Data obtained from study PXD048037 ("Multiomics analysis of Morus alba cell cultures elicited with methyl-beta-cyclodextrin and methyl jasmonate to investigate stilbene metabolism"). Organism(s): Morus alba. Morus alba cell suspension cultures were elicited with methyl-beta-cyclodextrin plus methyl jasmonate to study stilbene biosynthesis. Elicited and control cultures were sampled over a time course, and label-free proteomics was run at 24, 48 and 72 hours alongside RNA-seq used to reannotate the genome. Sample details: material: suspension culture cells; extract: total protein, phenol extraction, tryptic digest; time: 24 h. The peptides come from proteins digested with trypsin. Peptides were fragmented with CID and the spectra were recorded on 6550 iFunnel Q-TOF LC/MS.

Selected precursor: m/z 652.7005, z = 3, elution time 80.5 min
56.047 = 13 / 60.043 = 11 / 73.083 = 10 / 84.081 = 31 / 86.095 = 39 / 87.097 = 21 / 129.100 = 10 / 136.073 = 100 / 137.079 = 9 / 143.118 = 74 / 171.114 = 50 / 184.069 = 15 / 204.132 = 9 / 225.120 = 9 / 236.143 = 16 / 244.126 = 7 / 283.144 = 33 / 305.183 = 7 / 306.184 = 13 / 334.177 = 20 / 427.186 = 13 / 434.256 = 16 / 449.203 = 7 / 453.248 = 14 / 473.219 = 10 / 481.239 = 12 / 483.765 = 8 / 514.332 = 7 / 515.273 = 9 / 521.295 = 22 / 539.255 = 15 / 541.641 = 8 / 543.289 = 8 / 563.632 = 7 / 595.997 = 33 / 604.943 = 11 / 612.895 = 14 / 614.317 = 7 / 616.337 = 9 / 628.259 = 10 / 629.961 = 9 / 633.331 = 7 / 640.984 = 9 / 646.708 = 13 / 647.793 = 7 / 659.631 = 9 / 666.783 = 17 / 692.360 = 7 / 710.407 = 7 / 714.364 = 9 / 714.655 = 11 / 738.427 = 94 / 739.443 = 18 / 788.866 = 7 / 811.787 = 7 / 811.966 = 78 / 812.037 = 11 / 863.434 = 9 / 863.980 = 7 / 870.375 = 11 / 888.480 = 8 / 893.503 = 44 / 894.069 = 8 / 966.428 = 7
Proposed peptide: GLYFGLYDSVKPVVLTGK (confidence 90%)
Modifications: none | Chemical formula: C94H146N20O25 | Monoisotopic mass: 1955.0768 Da | Precursor mass error: +1.5 ppm | Explained intensity: 57% | Backbone bonds with an ion: 6 of 17 | Protein match: ADP/ATP translocase (L484_015275, W9RQZ1) | Protein positions: 271-288 | Residues the ladder does not order: G1-L2, G5-D8, S9-L15, G17-K18
Peak assignments: 84.081: K-NH3 immonium; 86.095: L/I immonium; 136.073: Y immonium; 143.118: a2; 171.114: b2; 204.132: y2; 305.183: y3; 306.184: a3; 334.177: b3; 449.203: internal-GLYD; 453.248: a4; 481.239: b4; 514.332: y10^2; 541.641: y15^3; 595.997: y16^3; 633.331: b6-H2O; 646.708: precursor-H2O^3; 738.427: y14^2; 811.966: y15^2; 893.503: y16^2